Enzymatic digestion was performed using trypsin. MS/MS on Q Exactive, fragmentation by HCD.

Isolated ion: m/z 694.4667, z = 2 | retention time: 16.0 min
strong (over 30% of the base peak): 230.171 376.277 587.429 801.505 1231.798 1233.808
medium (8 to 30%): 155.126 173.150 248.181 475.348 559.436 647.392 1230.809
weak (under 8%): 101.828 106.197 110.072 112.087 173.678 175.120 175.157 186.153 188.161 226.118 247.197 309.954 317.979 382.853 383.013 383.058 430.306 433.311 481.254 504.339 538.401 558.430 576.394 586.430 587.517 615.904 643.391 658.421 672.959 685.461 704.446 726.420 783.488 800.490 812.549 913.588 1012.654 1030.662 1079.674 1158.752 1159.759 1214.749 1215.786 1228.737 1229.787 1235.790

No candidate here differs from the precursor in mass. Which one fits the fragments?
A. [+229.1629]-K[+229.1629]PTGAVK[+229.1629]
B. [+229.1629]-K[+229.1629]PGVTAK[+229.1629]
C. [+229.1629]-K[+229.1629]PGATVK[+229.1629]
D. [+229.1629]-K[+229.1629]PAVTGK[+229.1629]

C: [+229.1629]-K[+229.1629]PGATVK[+229.1629]. Number of matched b and y ions: 7 for A, 5 for B, 9 for C and 5 for D.

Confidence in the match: 95%
Assignments:
* 226.12 = internal PGA
* 230.17 = intact tag
* 376.28 = y1
* 475.35 = y2
* 559.44 = a1
* 576.39 = y3
* 587.43 = b1
* 685.46 = p-H2O²⁺
* 704.45 = y5
* 783.49 = y6-H2O
* 801.51 = y6
* 812.55 = b4
* 913.59 = b5
* 1012.65 = b6